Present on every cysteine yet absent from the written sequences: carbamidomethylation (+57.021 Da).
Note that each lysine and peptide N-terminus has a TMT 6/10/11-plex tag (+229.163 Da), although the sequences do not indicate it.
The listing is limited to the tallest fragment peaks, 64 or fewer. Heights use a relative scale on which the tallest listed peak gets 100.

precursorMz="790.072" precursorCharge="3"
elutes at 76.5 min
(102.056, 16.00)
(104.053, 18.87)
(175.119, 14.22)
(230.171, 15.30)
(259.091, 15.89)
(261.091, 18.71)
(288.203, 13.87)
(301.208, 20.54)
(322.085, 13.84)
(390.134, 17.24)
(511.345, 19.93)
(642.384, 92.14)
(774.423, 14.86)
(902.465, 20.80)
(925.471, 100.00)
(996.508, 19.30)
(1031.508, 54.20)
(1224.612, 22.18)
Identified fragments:
  102.056 Imm-E
  104.053 Imm-M
  175.119 y1
  230.171 intact tag
  259.091 internal EE
  261.091 internal ME
  288.203 y2
  301.208 b1
  390.134 internal MEE
  511.345 b3
  642.384 b4
  902.465 b6
  925.471 y8
  996.508 y9
  1031.508 b7
  1224.612 y11
Top candidate: APLMMEEIEVAPPQEGEIR
How sure: high
Modified residues: only the fixed ones
Intensity explained: 94%
Bond coverage: 10 of 18
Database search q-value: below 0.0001
Protein's organism: Danio rerio
Precursor neutral mass: 2367.194 Da
Residues the ladder does not order: P2-L3, M5-E6, E9-V10, P12-E17

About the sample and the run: The material is from Danio rerio. Sample conditions: material: testis; time: 21 days exposure. Protein cleavage by trypsin. The spectra were recorded on Q Exactive.